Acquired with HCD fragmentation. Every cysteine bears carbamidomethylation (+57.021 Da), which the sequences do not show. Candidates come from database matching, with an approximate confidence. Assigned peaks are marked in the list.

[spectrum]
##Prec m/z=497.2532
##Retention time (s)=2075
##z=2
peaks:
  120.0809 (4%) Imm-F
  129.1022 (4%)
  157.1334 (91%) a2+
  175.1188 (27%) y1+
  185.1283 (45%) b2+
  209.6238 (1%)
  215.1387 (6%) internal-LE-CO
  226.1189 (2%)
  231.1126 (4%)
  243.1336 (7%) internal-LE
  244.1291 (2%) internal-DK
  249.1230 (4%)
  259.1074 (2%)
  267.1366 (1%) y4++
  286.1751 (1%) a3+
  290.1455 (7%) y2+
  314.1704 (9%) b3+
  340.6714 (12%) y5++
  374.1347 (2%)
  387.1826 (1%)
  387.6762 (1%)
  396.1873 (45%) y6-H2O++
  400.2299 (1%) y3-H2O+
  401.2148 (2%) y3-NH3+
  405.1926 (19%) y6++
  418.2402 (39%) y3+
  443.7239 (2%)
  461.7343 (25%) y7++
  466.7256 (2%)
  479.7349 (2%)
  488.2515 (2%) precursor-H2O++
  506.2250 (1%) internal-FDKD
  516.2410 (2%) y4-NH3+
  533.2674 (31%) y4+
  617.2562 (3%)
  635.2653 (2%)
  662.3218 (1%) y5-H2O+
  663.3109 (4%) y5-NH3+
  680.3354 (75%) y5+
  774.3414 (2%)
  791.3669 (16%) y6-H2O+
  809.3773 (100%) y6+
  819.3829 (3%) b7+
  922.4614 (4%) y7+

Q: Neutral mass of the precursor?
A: By the relation M = (m/z − 1.00728) × 2, M is 992.492 Da.

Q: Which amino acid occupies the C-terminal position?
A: R = arginine.

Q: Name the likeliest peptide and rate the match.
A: ALEFDKDR (very strong)

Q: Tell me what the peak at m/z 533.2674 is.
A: The peak at m/z 533.2674 comes from y4+, that is, the last 4 residues (DKDR), charge 1+.